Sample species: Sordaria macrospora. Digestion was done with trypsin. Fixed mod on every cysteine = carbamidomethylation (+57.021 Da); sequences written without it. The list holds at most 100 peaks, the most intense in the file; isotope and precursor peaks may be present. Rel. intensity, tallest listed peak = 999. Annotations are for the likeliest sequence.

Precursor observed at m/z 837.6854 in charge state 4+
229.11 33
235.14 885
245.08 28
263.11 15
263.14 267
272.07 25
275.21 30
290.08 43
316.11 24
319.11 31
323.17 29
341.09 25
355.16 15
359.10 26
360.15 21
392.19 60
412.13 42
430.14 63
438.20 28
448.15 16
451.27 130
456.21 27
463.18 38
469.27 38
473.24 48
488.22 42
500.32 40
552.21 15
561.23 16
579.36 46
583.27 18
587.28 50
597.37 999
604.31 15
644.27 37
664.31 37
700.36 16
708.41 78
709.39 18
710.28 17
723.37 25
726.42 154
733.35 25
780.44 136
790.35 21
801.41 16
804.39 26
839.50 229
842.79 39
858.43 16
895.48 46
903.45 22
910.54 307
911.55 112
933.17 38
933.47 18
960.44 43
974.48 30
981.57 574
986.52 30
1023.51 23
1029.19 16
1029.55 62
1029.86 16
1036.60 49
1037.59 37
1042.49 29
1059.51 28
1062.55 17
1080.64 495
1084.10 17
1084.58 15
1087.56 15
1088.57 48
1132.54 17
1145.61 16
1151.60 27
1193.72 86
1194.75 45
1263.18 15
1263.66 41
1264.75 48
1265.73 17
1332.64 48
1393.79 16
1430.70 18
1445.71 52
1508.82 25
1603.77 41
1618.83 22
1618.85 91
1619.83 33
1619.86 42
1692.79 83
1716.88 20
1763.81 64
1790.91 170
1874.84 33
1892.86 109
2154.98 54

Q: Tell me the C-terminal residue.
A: K, lysine.

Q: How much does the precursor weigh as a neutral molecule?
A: That works out to 3346.712 Da: (m/z − 1.00728) × 4.

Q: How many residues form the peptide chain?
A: It contains 30 residues.

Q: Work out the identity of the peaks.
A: 597.37 is y5; 235.14 is a2; 981.57 is y9; 1080.64 is y10; 910.54 is y8; 263.14 is b2; 839.50 is y7; 726.42 is y6; 451.27 is int. PPQK; 1193.72 is y11; 1692.79 is b15; 708.41 is y6-H2O; 392.19 is b3; 2154.98 is b19; 1264.75 is y12; 290.08 is int. EC; 500.32 is y4; 463.18 is int. FDEA; 319.11 is int. CSA; 275.21 is y2; 1042.49 is b18++; 323.17 is int. PPQ; 245.08 is int. DE; 1508.82 is y14; 272.07 is int. EC-H2O; 316.11 is int. DEA; 709.39 is y6-NH3; 1084.10 is y20++; 710.28 is b6; 448.15 is int. ECSA; 1029.19 is y28+++; 1393.79 is y13; 1263.18 is y23++; 552.21 is b4

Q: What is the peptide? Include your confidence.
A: {"YVECSALTQEGLKNVFDEAIVAALEPPQKK": 0.99}
Looks chimeric with: GTSNLPFDQVISANIGNPQQLDQKPITFFR, charge 4, m/z 837.19; its peaks: 473.24 is b5; 780.44 is y6; 960.44 is b9; 1059.51 is b10